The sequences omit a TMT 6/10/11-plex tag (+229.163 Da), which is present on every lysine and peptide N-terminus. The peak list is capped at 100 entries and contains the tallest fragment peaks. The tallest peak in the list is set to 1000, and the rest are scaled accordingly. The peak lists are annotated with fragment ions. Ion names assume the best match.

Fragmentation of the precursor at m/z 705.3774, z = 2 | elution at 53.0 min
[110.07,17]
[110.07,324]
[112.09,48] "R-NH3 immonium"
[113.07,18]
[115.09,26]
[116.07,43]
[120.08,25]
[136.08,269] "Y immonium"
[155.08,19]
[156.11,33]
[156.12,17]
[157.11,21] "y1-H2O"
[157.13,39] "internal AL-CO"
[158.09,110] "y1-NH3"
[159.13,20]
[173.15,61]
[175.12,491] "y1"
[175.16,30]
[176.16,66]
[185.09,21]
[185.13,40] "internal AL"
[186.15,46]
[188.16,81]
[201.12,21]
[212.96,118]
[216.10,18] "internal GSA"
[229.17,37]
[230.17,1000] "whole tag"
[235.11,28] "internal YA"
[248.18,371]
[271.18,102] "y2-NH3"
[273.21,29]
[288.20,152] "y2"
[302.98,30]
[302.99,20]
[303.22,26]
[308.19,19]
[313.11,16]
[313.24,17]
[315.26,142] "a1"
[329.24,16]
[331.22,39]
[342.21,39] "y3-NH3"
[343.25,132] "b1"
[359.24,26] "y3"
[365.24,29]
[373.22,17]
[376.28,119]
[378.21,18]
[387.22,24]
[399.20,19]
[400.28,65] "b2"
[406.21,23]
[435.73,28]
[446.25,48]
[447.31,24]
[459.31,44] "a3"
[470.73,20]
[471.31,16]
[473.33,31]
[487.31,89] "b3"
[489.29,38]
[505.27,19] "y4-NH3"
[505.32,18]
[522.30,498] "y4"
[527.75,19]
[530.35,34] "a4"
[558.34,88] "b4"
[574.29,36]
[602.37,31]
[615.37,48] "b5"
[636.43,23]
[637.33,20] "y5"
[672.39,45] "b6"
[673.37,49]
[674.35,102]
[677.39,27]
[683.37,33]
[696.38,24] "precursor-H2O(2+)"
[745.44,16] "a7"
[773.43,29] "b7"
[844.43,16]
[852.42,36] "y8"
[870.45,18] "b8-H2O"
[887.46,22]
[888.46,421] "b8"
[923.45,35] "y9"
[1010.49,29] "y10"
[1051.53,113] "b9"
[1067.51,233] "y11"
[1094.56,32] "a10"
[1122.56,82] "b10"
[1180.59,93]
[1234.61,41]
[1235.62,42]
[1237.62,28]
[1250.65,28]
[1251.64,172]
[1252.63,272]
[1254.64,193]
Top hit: LGSAGGTDYALR - high
Chemical formula: C58[13C]4H101N16[15N]O20
Calculated monoisotopic mass: 1408.7513 Da
Cleavages seen: 11 of 11
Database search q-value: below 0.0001
Protein's organism: Equus caballus
Precursor neutral mass: 1408.740 Da
Order not fixed by the main ion series: none

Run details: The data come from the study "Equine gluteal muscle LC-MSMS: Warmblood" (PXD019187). Sample from Equus caballus. Sample details: strain: Warmblood; material: gluteus medius muscle; mixed groups: myofibrillar myopathy and control horses in one TMT10 set; extract: RIPA buffer protein extract, tryptic peptides. Protein digestion was performed with trypsin. Data were collected on Q Exactive HF.